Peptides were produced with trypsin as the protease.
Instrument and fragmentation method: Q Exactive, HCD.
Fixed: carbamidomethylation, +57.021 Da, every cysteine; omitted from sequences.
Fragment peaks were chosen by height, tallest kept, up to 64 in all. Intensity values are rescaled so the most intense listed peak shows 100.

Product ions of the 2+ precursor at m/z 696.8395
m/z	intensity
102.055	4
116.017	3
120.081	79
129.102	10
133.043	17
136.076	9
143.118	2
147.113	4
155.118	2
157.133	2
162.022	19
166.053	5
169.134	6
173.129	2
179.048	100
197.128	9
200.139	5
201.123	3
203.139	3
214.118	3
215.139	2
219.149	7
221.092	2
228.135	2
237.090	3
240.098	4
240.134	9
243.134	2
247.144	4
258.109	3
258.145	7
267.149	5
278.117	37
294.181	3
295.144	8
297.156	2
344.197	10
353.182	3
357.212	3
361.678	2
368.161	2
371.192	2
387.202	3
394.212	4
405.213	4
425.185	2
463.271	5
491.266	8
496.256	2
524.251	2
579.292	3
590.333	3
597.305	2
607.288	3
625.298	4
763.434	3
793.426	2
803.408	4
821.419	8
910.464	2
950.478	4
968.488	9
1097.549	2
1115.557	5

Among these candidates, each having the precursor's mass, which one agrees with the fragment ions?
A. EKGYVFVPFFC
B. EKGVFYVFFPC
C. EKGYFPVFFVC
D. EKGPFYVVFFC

Option C. How many b and y ions does each candidate match? 2 for A, 2 for B, 9 for C and 4 for D.

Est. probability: 0.99
Peak annotations:
ion	m/z
a1	102.06
immonium F	120.08
immonium C(cam)	133.04
immonium Y	136.08
int. PV-CO	169.13
y1	179.05
int. PV	197.13
int. VF-CO	219.15
int. GY	221.09
b2-H2O	240.13
int. VF	247.14
b2	258.15
int. FF-CO	267.15
y2	278.12
int. FF	295.14
b3-H2O	297.16
int. FPV	344.20
b6^2+	361.68
int. GYF	368.16
int. VFF	394.21
y3	425.19
int. FPVF	491.27
int. KGYF	496.26
int. PVFFV	590.33
a5	597.31
b5-H2O	607.29
b5	625.30
a7	793.43
b7-H2O	803.41
b7	821.42
b8-H2O	950.48
b8	968.49
b9-H2O	1097.55
b9	1115.56